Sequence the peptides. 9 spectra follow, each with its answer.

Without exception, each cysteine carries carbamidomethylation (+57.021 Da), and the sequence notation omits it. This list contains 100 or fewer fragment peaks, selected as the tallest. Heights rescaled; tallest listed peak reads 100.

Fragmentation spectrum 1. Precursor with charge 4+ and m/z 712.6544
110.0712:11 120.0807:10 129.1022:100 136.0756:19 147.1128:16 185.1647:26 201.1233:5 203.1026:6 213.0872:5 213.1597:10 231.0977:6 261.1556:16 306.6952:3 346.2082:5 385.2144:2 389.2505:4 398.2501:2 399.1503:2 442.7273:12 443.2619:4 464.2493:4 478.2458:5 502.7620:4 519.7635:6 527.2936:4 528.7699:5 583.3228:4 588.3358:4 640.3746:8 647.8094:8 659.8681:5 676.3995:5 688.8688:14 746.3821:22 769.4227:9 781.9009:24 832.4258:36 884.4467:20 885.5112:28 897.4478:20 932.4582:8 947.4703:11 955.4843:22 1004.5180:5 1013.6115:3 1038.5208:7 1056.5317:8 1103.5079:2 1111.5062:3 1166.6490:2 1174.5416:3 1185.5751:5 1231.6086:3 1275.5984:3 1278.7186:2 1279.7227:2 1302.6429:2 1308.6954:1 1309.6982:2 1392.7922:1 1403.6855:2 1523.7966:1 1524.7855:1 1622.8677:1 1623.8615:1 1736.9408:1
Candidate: LVYKYNRLDIIETNVKPSILEAQK 90%
Precursor mass error: -0.7 ppm
Order not fixed by the main ion series: L1-V2, Y3-D9, I11-V15, P17-I19, L20-E21, A22-Q23
Labelled peaks: y1-H2O (129.1022), immonium Y (136.0756), y1 (147.1128), a2 (185.1647), b2 (213.1597), y3 (346.2082), y8 2+ (443.2619), b9 2+ (583.3228), y5 (588.3358), y8 (885.5112), y9 (1013.6115), b10 (1278.7186), b10 M+1 (1279.7227)

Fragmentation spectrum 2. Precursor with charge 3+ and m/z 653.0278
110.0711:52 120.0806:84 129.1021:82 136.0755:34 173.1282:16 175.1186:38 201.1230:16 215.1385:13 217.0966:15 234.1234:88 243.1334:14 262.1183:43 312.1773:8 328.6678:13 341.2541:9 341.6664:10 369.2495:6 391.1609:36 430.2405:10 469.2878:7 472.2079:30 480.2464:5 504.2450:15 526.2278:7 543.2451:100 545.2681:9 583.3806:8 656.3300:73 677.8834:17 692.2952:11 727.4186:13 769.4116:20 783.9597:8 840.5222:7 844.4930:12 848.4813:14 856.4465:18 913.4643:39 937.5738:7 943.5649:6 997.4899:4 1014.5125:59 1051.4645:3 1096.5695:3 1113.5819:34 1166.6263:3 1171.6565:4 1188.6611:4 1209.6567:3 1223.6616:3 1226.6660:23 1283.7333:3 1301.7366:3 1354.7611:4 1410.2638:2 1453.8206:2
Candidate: NFEIVKLVTGSLIACHR 99%
Precursor mass error: +0.0 ppm
Order not fixed by the main ion series: N1-F2
Labelled peaks: immonium H (110.0711), immonium F (120.0806), int VT-CO (173.1282), y1 (175.1186), int VT (201.1230), int EI-CO (215.1385), a2 (234.1234), int EI (243.1334), b2 (262.1183), y2 (312.1773), y5 2+ (328.6678), int IVK (341.2541), b3 (391.1609), y3 (472.2079), b4 (504.2450), y4 (543.2451), y5 (656.3300), y12 2+ (677.8834), y13 2+ (727.4186), y6 (769.4116), y14 2+ (783.9597), b7 (844.4930), y15 2+ (848.4813), y7 (856.4465), y8 (913.4643), b8 (943.5649), y9-NH3 (997.4899), y9 (1014.5125), y10 (1113.5819), b11 (1188.6611), y11 (1226.6660), b12-H2O (1283.7333), b12 (1301.7366), y12 (1354.7611), y13 (1453.8206)

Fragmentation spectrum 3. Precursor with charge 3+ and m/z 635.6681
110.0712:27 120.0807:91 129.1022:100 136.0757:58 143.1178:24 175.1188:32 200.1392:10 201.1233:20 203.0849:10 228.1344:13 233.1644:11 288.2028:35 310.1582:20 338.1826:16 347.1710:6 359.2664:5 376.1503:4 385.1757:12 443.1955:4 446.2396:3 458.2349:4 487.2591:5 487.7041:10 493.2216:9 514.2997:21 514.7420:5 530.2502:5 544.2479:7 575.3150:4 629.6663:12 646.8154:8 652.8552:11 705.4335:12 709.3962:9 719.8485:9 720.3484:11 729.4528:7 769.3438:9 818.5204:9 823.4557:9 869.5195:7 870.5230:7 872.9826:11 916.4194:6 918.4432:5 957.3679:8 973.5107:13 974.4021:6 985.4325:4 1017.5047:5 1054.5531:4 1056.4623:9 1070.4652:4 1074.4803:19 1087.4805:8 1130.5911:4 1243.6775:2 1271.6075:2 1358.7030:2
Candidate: CGDDLRQELLAFQVLK 90%
Precursor mass error: -0.1 ppm
Order not fixed by the main ion series: G2-D4, L5-E8, F12-Q13, V14-K16
Labelled peaks: immonium F (120.0807), y1-H2O (129.1022), int AFQ (347.1710), y3 (359.2664), int AFQV (446.2396), b8 2+ (487.7041), b9 2+ (544.2479), precursor-H2O 3+ (629.6663), y6 (705.4335), y12 2+ (729.4528), y7 (818.5204), y15 2+ (872.9826), b8-NH3 (957.3679), b8 (974.4021), b9-NH3 (1070.4652), b9 (1087.4805), b11 (1271.6075)

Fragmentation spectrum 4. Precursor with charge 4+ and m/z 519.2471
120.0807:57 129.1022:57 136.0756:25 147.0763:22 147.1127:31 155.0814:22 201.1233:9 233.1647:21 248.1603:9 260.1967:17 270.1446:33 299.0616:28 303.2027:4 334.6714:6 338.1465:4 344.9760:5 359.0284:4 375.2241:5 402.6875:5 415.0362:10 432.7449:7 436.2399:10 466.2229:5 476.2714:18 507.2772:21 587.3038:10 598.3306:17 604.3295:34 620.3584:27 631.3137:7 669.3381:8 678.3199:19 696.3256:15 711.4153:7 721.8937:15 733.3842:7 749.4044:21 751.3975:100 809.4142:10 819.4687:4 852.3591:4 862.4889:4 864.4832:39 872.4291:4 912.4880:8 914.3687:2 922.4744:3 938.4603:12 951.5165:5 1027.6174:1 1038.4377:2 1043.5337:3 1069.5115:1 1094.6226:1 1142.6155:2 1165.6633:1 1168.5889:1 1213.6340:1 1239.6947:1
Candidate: EAADDCAKAVMSNLSAHGVK 90%
Precursor mass error: -1.3 ppm
Order not fixed by the main ion series: E1-K8, A9-V10, S12-N13, S15-H17, G18-V19
Labelled peaks: y1-H2O (129.1022), y1 (147.1127), y3 (303.2027), y6 (598.3306), y7 (711.4153), y9 (912.4880), b9-H2O (914.3687), y10 (1043.5337), y12 (1213.6340)

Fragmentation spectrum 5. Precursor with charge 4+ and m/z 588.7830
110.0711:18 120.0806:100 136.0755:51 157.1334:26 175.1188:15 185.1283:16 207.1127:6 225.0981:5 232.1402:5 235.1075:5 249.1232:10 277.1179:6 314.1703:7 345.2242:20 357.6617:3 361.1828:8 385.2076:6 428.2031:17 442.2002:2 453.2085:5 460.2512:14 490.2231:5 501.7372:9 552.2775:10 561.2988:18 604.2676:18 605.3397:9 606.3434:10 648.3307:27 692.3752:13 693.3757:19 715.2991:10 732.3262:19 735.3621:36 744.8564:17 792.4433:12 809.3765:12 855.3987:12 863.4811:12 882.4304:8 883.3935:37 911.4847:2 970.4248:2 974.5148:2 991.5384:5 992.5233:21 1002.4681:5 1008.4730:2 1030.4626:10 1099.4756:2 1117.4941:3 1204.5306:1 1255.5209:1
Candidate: HSDLVTKEASFEYLQNEGER 90%
Precursor mass error: -0.0 ppm
Order not fixed by the main ion series: H1-S2, D3-L4, T6-E12, Y13-L14, G18-E19
Labelled peaks: immonium H (110.0711), immonium F (120.0806), immonium Y (136.0755), y1 (175.1188), b2 (225.0981), y6-H2O 2+ (357.6617), y3 (361.1828), b4 (453.2085), y4 (490.2231), b5 (552.2775), y5 (604.2676), y6-NH3 (715.2991), y6 (732.3262), y8 (1008.4730)

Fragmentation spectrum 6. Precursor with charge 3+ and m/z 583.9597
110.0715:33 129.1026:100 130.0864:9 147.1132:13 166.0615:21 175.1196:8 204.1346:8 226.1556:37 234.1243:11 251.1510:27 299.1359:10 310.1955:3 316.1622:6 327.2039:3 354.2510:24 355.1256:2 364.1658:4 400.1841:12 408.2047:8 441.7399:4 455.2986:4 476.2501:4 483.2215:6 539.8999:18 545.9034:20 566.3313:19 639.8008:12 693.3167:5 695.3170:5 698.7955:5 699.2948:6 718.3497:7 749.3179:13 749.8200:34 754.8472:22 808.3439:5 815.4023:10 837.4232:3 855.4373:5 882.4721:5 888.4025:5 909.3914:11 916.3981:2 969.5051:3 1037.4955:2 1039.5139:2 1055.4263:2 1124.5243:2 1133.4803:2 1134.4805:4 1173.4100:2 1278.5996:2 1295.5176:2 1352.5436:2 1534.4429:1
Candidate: LKTEGPSKTDDSTSGAR 90%
Precursor mass error: +1.8 ppm
Order not fixed by the main ion series: L1-K2, T3-E4, G5-P6, D11-A16
Labelled peaks: y1 (175.1196), y13 2+ (639.8008), y7 (693.3167), y14-H2O 2+ (695.3170), y15 2+ (754.8472), y8 (808.3439), y9 (909.3914), y10 (1037.4955), y11 (1124.5243), y13 (1278.5996)

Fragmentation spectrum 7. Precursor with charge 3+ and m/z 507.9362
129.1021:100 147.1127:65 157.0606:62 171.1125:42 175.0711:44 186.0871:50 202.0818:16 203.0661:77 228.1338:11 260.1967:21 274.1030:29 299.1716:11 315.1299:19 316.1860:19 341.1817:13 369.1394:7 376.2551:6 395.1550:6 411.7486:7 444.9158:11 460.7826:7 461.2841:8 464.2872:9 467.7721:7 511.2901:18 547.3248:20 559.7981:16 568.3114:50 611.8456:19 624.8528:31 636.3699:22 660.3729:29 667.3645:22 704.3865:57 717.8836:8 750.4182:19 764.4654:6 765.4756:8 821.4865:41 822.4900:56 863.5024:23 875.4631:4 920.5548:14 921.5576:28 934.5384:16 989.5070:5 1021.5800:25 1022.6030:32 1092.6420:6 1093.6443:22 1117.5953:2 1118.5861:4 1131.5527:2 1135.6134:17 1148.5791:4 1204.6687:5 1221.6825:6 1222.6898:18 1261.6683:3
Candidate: SDALNSAIDKMTKK 99%
Precursor mass error: -0.0 ppm
Order not fixed by the main ion series: D9-M11, T12-K13
Labelled peaks: y1-H2O (129.1021), y1 (147.1127), a2 (175.0711), b2 (203.0661), b3 (274.1030), int ALN (299.1716), y3 (376.2551), y8 2+ (467.7721), y9 2+ (511.2901), y10-NH3 2+ (559.7981), y10 2+ (568.3114), y11 2+ (624.8528), y12 2+ (660.3729), y13 2+ (717.8836), y6 (750.4182), y7 (863.5024), y8 (934.5384), y9 (1021.5800), y10-H2O (1117.5953), y10-NH3 (1118.5861), y10 (1135.6134)

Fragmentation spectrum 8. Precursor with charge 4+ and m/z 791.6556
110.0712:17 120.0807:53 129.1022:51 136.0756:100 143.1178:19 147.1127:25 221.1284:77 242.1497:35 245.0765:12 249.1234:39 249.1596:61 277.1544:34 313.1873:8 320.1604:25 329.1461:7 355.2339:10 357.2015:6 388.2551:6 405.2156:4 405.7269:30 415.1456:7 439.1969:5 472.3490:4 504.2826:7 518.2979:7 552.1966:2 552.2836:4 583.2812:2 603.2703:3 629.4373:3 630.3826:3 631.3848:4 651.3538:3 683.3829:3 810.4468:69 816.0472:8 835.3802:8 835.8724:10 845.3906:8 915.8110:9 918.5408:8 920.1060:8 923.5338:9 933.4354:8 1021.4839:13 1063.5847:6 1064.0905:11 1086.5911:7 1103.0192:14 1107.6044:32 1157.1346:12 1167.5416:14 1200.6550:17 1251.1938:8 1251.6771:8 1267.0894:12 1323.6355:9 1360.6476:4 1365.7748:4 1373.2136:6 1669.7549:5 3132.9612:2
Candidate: FGAYIVDGLRECCQPVLVYIPPQAELR 90%
Precursor mass error: -1.9 ppm
Order not fixed by the main ion series: F1-Y4, D7-Q14, P15-V16, L17-V18, P22-R27
Labelled peaks: immonium F (120.0807), immonium Y (136.0756), int QAE (329.1461), y6 2+ (357.2015), int GAYI (405.2156), y7 2+ (405.7269), b4 (439.1969), b5 (552.2836), b6 (651.3538), y7 (810.4468), b14 2+ (835.3802), y8 (923.5338), b16 2+ (933.4354), y9 (1086.5911), b14 (1669.7549)

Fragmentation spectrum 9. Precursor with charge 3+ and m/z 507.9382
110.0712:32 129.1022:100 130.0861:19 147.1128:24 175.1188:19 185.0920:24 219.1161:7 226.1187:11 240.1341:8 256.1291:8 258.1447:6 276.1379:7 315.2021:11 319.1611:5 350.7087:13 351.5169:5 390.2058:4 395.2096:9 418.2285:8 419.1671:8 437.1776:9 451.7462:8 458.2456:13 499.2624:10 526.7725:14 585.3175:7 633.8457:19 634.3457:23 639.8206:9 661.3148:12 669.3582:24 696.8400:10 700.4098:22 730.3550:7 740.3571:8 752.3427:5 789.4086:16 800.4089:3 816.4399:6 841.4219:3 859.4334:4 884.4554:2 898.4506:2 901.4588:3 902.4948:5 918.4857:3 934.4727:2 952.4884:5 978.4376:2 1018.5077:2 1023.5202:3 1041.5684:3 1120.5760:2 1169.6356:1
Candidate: SPAPGAPTRSPSTPAK 90%
Precursor mass error: -1.3 ppm
Order not fixed by the main ion series: S1-P2, G5-A6, P7-R9, S10-T13, P14-A15
Labelled peaks: y1-H2O (129.1022), y1-NH3 (130.0861), y1 (147.1128), b2 (185.0920), int APG (226.1187), b3 (256.1291), y3 (315.2021), b9 2+ (418.2285), y12 2+ (585.3175), y13 2+ (633.8457), y13 2+ M+1 (634.3457), y14 2+ (669.3582), y10 (1041.5684), y12 (1169.6356)

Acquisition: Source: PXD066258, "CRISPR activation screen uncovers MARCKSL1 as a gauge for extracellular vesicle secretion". Species sampled: Homo sapiens. The study asks how cells balance plasma membrane budding and late endosome fusion in extracellular vesicle release, following up a CRISPRa screen that identified MARCKSL1 as a regulator of CD63 surface display. These runs are gel bands from TurboID proximity biotinylation pull-downs used to find MARCKSL1 interaction partners in human cells. Enzyme: trypsin. Peptide fragmentation: HCD.